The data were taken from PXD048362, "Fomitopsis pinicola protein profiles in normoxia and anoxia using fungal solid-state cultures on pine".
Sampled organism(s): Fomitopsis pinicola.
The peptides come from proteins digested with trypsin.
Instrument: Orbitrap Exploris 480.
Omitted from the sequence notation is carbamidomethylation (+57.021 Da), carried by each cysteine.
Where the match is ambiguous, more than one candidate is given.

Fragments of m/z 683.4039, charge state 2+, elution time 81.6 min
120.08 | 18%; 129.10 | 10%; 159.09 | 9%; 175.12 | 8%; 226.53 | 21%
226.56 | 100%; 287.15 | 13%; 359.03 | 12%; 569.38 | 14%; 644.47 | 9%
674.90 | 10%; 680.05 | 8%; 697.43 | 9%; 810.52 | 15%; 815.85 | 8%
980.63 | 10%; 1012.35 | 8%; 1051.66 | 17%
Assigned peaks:
175.12 y1 +R
569.38 y5
697.43 y6 +Q
810.52 y7 +I
980.63 y9 +GL
1051.66 y10 +A
287.15 a2
674.90 p-17^2+
159.09 immonium W
Peptide call: QWAGLIQPIALR
Conf.: high, 99%
Monoisotopic mass: 1364.7929 Da | Precursor mass error: +0.3 ppm | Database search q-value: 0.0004 | Protein match: non-specific serine/threonine protein kinase (FOMPIDRAFT_1134622, S8DLB3) | Stretches of unproven order: Q1-W2, G4-L5, P8-L11